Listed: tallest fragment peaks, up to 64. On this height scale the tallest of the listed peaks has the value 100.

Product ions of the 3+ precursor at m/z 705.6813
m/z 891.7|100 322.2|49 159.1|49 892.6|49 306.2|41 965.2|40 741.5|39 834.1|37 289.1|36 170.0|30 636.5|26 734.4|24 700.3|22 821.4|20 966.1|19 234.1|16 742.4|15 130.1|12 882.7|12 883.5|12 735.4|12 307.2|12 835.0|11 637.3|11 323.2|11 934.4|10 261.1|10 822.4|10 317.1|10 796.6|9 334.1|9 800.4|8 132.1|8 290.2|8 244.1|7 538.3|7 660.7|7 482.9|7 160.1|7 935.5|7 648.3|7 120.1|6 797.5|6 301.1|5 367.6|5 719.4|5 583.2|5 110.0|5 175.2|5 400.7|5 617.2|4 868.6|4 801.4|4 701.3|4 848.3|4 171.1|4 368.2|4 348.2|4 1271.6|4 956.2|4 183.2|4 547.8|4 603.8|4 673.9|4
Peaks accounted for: 175.2 is y1+, 322.2 is y2+, 538.3 is y4+, 734.4 is y6+, 821.4 is y7+, 934.4 is y8+, 1271.6 is y11+, 636.5 is y11++, 741.5 is y13++, 834.1 is y15++, 891.7 is y16++, 965.2 is y17++, 334.1 is b2+, 796.6 is y14-H2O++, 882.7 is y16-H2O++, 617.2 is b5-NH3+, 306.2 is a2+, 110.0 is H immonium, 120.1 is F immonium, 159.1 is W immonium, 735.4 is y6+ isotope, 822.4 is y7+ isotope, 935.5 is y8+ isotope
Best candidate: WFN(deam)GQPIHAELSPVTDFR (fairly high)
Error: -0.0 ppm; Matched intensity: 56%; Bond coverage: 11 of 17; Precursor neutral mass: 2114.022 Da

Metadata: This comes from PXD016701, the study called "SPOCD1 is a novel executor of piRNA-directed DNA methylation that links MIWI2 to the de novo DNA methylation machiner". Sample source (organism): Mus musculus. Cleaved with trypsin. Mass spectrometer: Orbitrap Fusion Lumos. Fragmentation method: HCD. Fragments were measured at unit resolution, so match them within 0.5 m/z.